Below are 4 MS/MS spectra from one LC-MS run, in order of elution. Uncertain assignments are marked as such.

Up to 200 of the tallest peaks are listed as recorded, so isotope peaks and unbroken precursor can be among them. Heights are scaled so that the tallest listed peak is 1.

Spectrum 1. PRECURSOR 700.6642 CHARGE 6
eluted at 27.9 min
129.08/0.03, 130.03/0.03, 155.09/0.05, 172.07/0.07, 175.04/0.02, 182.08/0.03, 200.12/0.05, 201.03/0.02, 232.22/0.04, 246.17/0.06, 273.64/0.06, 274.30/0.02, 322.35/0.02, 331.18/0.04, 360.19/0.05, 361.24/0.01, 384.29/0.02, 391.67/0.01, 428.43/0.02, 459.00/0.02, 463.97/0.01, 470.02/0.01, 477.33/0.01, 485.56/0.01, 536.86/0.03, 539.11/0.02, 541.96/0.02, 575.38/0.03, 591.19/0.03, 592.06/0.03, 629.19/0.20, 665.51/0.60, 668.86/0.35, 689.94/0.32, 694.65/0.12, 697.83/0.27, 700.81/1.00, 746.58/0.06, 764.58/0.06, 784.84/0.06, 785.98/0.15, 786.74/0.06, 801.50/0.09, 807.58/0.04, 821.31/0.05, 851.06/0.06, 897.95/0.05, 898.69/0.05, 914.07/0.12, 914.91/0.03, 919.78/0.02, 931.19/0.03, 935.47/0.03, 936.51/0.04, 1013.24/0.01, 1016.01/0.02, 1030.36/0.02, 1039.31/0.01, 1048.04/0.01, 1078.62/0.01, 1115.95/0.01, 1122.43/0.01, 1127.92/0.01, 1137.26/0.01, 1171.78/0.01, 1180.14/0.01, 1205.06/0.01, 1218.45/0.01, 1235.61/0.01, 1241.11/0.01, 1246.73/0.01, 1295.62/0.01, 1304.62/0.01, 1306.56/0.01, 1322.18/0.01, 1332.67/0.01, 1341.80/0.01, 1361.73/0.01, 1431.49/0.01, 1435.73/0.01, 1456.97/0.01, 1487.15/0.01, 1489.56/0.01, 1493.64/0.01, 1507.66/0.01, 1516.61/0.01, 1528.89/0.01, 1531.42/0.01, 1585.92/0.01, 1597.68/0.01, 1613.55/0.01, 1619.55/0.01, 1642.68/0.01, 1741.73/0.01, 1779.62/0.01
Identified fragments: nothing assigned
Candidate: no peptide assigned
Neutral mass: 4197.942 Da

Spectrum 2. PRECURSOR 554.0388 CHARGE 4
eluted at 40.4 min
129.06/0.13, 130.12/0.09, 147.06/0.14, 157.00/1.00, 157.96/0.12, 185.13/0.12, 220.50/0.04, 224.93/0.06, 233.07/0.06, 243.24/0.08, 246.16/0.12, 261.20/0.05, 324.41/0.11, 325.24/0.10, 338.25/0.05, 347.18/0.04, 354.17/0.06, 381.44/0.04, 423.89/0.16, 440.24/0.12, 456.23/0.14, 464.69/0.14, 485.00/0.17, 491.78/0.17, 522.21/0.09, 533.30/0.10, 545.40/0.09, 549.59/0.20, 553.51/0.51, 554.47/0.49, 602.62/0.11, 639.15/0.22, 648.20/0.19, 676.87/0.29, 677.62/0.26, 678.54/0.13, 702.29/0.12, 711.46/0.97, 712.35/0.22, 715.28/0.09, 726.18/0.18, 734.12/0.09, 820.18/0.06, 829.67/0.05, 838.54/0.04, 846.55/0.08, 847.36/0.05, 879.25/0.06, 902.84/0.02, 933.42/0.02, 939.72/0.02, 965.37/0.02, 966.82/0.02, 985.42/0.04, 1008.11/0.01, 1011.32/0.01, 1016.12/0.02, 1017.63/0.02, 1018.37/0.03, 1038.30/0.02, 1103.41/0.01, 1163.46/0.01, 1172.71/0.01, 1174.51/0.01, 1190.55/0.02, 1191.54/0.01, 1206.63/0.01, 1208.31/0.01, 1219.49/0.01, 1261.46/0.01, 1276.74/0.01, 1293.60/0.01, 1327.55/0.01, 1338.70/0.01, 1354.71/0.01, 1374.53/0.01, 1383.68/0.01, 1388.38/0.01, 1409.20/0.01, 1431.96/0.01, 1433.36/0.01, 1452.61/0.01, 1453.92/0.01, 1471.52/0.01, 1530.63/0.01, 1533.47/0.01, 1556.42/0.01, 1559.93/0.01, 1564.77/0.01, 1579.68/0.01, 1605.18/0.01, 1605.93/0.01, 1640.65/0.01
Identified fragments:
147.06	y(1)+
246.16	y(2)+
456.23	y(4)+
702.29	y(6)+
1354.71	y(12)+
726.18	y(13)++
838.54	y(15)++
902.84	y(16)++
602.62	y(16)+++
648.20	y(17)+++
185.13	b(2)+
338.25	b(6)++
1174.51	b(11)+
879.25	b(16)++
129.06	y(1)-H2O+
464.69	b(9)-H2O++
522.21	b(10)-H2O++
157.00	a(2)+
549.59	p-H2O++++
Candidate: AISHEHSPSDLEAHFVPLVK 98%
Monoisotopic mass: 2212.1277 Da
Bond coverage: 12 of 19
Protein: Serine/threonine-protein phosphatase 2A 65 kDa regulatory subunit A alpha isoform (PPP2R1A, P30153)
Residues: 114-133
Neutral mass: 2212.126 Da
Order not fixed by the main ion series: A1-I2, S9-L11, E12-H14, F15-V16, P17-L18

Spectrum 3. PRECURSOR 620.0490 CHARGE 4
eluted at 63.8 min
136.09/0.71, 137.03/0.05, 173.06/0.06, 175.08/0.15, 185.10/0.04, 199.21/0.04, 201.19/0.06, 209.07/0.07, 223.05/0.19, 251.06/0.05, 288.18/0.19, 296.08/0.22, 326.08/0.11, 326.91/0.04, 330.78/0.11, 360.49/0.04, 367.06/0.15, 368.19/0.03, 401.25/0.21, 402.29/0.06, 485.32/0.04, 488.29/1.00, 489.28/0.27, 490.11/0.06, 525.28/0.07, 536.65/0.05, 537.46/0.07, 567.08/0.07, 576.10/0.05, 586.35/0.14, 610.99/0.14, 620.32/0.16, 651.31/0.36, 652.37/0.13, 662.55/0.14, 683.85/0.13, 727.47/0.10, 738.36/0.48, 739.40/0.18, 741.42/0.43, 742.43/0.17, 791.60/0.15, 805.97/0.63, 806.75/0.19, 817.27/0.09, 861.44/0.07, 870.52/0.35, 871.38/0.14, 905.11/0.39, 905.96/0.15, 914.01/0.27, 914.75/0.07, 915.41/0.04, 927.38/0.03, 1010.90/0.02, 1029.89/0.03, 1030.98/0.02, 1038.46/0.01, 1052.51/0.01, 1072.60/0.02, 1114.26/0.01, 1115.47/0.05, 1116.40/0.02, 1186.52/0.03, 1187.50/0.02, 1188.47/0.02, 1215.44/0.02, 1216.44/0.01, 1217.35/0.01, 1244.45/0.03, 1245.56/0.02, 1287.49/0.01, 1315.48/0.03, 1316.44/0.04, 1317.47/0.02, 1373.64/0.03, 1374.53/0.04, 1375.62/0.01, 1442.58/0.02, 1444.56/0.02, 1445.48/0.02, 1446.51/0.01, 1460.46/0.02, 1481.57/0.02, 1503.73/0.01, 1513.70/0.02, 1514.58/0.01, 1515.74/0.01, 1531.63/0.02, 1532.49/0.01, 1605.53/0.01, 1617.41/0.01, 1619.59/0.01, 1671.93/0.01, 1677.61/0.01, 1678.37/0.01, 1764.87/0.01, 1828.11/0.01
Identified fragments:
175.08	y(1)+
288.18	y(2)+
401.25	y(3)+
201.19	y(3)++
488.29	y(4)+
651.31	y(5)+
326.08	y(5)++
738.36	y(6)+
296.08	b(3)+
367.06	b(4)+
525.28	b(6)+
817.27	b(8)+
1072.60	b(10)+
536.65	b(10)++
683.85	b(12)++
741.42	b(13)++
805.97	b(14)++
870.52	b(15)++
914.01	b(16)++
1186.52	y(20)-H2O++
861.44	b(15)-H2O++
905.11	b(16)-H2O++
1029.89	b(18)-H2O++
136.09	imm(Y)
368.19	b(4)+ M+1
402.29	y(3)+ M+1
489.28	y(4)+ M+1
652.37	y(5)+ M+1
739.40	y(6)+ M+1
Candidate: SAHAGTYEVRFFDEESYSLLR 99%
Monoisotopic mass: 2476.1659 Da
Bond coverage: 14 of 20
Protein: Translocon-associated protein subunit delta (SSR4, P51571)
Residues: 96-116
Neutral mass: 2476.167 Da
Order not fixed by the main ion series: S1-H3, G5-T6, Y7-E8, V9-R10

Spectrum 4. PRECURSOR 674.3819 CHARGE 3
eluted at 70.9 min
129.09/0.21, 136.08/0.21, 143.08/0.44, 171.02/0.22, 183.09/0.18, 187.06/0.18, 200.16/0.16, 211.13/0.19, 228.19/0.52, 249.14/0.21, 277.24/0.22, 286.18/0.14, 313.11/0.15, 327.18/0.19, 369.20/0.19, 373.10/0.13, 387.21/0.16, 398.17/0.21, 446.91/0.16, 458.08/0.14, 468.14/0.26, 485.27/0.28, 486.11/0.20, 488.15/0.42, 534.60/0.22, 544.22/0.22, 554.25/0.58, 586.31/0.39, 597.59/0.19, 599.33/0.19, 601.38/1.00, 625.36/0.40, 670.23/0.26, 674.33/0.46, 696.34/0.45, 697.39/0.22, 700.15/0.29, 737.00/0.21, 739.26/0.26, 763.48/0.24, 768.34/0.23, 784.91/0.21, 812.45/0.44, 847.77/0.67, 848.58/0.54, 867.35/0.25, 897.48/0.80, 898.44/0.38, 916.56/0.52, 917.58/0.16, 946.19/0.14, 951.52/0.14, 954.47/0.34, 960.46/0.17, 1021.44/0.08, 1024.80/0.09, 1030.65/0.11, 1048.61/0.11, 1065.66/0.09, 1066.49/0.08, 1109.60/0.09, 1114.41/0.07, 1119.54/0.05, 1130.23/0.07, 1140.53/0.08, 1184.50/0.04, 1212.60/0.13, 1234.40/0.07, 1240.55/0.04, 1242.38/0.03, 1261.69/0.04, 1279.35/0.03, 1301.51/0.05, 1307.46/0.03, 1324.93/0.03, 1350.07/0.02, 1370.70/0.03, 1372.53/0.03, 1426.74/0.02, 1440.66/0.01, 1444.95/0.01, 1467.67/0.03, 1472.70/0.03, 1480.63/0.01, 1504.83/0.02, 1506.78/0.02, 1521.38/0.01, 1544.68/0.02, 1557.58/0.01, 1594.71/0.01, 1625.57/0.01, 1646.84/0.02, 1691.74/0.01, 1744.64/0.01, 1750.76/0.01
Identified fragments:
554.25	y(5)+
625.36	y(6)+
313.11	y(6)++
696.34	y(7)+
1140.53	y(11)+
812.45	y(15)++
847.77	y(16)++
897.48	y(17)++
954.47	y(18)++
228.19	b(2)+
327.18	b(3)+
398.17	b(4)+
249.14	b(5)++
768.34	b(7)+
1065.66	b(10)+
1212.60	b(11)+
1467.67	b(14)+
1506.78	y(14)-H2O+
211.13	b(2)-NH3+
960.46	b(9)-H2O+
200.16	a(2)+
697.39	y(7)+ M+1
Candidate: INVAVDRLPSFLAAPNAPR 99%
Monoisotopic mass: 2020.1218 Da
Bond coverage: 12 of 18
Protein: Pyridine nucleotide-disulfide oxidoreductase domain-containing protein 2 (PYROXD2, Q8N2H3)
Residues: 377-395
Neutral mass: 2020.124 Da
Order not fixed by the main ion series: D6-R7, P9-S10, P15-R19

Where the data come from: Organism of origin: Homo sapiens. Conditions of this sample: strain: MDA-MB-231; material: cell lysate; treatment: plated on fibrillar type I collagen; time: 90 min on collagen; extract: anti-GFP immunoprecipitation (GFP-Trap), on-bead digest. The digesting enzyme was trypsin. Note that the data were acquired on Orbitrap Fusion with HCD fragmentation. Low-resolution MS/MS; allow 0.5 m/z on fragment masses.